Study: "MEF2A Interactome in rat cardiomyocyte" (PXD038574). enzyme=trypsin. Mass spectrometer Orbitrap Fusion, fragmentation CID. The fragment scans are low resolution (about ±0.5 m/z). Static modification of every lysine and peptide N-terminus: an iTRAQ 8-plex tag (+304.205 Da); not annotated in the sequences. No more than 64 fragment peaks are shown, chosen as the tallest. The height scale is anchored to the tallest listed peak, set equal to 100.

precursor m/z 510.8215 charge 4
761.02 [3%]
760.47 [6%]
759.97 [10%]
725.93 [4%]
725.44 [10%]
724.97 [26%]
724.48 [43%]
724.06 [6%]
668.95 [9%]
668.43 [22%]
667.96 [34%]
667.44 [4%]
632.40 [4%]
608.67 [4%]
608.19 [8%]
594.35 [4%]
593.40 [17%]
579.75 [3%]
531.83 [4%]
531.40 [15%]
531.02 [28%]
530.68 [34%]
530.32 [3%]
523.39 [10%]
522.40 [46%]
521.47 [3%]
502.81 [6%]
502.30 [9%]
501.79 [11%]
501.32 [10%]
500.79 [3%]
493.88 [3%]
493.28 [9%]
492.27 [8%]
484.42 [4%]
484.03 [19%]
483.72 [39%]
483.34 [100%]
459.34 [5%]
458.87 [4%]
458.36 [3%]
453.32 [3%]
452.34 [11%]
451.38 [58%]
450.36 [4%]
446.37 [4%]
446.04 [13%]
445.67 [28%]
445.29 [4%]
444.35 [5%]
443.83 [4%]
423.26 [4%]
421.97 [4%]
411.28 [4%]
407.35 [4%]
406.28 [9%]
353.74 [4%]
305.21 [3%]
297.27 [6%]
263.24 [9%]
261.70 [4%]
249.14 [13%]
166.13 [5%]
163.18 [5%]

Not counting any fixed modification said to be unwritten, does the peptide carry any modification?
None to report.

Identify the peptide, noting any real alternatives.
KLEAAAAALAAK (highly likely, 95%)

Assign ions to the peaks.
y1 = 451.38, y2 = 522.40, b9^2 = 724.48, b8^2 = 667.96, y3 = 593.40, y9^2 = 531.40, y1 isotope = 452.34, b10^2 = 759.97, y2 isotope = 523.39, b7^2 = 632.40, y3 isotope = 594.35